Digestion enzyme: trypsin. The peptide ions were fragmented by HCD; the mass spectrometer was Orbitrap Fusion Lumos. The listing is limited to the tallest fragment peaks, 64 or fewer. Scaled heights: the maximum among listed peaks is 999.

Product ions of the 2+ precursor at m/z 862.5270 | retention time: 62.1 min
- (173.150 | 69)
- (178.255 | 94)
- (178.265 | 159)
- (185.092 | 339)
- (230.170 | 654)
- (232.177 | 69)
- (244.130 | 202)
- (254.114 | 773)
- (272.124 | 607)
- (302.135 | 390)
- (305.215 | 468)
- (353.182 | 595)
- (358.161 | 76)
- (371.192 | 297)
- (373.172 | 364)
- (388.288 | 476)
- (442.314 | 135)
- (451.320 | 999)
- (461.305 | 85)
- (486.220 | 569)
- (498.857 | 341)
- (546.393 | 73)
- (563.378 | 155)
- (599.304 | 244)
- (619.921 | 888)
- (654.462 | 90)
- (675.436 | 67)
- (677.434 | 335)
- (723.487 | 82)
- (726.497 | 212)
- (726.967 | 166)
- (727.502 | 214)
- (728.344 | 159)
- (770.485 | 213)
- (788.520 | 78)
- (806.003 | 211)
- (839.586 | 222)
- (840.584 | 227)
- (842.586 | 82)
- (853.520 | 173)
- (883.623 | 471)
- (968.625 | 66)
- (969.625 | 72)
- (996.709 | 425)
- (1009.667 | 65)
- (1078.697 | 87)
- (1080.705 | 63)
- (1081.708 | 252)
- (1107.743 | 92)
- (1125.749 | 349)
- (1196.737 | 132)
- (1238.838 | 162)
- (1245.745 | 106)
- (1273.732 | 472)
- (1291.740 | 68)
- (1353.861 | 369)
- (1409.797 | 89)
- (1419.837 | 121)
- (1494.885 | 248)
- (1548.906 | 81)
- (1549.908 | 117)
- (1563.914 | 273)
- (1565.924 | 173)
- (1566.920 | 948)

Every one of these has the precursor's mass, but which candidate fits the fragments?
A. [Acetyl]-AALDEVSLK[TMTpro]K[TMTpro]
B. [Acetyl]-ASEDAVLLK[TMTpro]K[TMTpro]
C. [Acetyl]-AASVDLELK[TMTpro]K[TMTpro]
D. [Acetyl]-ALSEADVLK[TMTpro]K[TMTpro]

Answer: C ([Acetyl]-AASVDLELK[TMTpro]K[TMTpro]).

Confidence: 99%
Fragment matches: 185.092 (b2+), 244.130 (a3+), 254.114 (b3-H2O+), 272.124 (b3+), 302.135 (int SVD), 305.215 (intact tag), 353.182 (b4-H2O+), 358.161 (int DLE), 371.192 (b4+), 373.172 (int ASVD), 451.320 (y1+), 486.220 (b5+), 546.393 (int LK[TMTpro]), 599.304 (b6+), 619.921 (y5++), 675.436 (int ELK[TMTpro]), 677.434 (y6++), 726.967 (y7++), 728.344 (b7+), 770.485 (y8++), 788.520 (int LELK[TMTpro]), 806.003 (y9++), 853.520 (p-H2O++), 883.623 (y2+), 996.709 (y3+), 1107.743 (y4-H2O+), 1125.749 (y4+), 1238.838 (y5+), 1245.745 (a9+), 1273.732 (b9+), 1353.861 (y6+)